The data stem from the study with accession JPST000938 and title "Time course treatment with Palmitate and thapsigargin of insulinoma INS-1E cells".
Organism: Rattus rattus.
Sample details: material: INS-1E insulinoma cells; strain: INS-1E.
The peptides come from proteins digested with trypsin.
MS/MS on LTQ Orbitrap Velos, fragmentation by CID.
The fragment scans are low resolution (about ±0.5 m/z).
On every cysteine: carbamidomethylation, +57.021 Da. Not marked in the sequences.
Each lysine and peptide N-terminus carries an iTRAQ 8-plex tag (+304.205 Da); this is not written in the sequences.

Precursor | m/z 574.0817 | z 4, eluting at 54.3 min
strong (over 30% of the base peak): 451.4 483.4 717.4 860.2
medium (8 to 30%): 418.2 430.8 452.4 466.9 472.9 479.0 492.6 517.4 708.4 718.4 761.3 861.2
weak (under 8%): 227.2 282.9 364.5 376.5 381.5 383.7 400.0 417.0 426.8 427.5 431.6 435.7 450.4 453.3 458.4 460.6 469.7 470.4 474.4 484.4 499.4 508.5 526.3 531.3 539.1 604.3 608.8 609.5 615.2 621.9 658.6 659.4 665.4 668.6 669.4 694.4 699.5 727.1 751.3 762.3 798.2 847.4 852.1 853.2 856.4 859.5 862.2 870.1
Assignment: ILDDVPEGVSPTTTLK
Confidence: 0.99
Mods: only the fixed ones
Monoisotopic mass: 2292.3038 Da
Precursor mass error: -2.7 ppm
Backbone bonds with an ion: 6 of 15
From protein: Protein RRP5 homolog (Pdcd11, D3ZNI3)
Precursor neutral mass: 2292.298 Da
Order not fixed by the main ion series: P6-E7, G8-L15
Labelled peaks:
mz,ion
717.4,y11^2
451.4,y1
860.2,b5
761.3,b4
861.2,b5 13C
452.4,y1 13C
430.8,b5^2
708.4,y11-18^2
418.2,b1
762.3,b4 13C
531.3,b2
604.3,y9^2